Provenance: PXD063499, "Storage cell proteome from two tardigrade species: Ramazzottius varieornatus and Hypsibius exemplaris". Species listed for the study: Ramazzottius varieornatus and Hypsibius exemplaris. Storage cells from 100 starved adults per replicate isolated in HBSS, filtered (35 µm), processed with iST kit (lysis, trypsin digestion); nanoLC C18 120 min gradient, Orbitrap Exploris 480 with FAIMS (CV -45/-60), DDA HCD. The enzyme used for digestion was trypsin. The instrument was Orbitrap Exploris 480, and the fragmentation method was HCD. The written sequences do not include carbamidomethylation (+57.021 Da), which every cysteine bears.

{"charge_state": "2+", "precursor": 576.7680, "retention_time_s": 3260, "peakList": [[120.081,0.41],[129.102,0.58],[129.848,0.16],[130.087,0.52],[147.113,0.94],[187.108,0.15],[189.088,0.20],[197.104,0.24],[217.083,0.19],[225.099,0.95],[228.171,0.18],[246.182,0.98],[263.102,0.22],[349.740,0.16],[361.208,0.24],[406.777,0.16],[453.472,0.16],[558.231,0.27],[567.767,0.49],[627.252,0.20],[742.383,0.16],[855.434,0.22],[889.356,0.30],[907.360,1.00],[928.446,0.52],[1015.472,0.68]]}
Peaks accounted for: 147.11 (y1), 246.18 (y2), 361.21 (y3), 742.38 (y6), 928.45 (y8), 1015.47 (y9), 225.10 (b2), 558.23 (b5), 907.36 (b8), 129.10 (y1-H2O), 130.09 (y1-NH3), 228.17 (y2-H2O), 627.25 (b6-H2O), 889.36 (b8-H2O), 197.10 (a2), 567.77 (precursor-H2O++), 263.10 (internal DF), 120.08 (Imm-F)
Best candidate: HSADFSFDVK, 99%
Share of listed intensity explained: 86%; Protein's organism: Ramazzottius varieornatus; Measured neutral mass: 1151.521 Da; Order taken from the database: A3-D4, S6-F7